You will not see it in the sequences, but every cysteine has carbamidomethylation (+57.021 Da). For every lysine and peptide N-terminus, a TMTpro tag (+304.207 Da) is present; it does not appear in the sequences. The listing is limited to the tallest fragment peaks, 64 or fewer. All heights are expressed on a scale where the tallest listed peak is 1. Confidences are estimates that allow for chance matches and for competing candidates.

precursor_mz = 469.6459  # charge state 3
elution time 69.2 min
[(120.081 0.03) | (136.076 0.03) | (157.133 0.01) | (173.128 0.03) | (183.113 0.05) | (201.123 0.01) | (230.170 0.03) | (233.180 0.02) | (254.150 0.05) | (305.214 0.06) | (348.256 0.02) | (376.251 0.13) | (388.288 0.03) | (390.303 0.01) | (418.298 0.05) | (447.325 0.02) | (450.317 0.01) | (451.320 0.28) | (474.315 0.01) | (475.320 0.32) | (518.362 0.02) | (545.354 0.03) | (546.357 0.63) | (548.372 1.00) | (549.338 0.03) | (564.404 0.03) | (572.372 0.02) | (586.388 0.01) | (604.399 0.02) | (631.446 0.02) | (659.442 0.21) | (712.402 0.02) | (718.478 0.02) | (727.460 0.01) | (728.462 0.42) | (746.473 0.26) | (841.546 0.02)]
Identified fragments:
  451.320 y1
  548.372 y2
  376.251 b1
  475.320 b2
  546.357 b3
  659.442 b4
  746.473 b5
  728.462 b5-H2O
  841.546 b6-H2O
  348.256 a1
  447.325 a2
  518.362 a3
  631.446 a4
  718.478 a5
  173.128 internal IS-CO
  183.113 internal IS-H2O
  201.123 internal IS
  305.214 whole tag
Possible peptides: {"AVAISLPK": "very strong"}
Modifications: only the fixed ones
Precursor mass error: +0.3 ppm
Share of listed intensity explained: 88%
Cleavages seen: 7 of 7
Source protein: Serpin H1 (Serpinh1, P29457)
Observed mass: 1405.916 Da
Order taken from the database: none

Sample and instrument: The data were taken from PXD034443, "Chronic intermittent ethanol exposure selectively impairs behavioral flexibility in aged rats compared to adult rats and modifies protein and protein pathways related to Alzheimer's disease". Sampled organism(s): Rattus norvegicus. Enzyme used for proteolysis: trypsin. Instrument for these spectra: Q Exactive HF.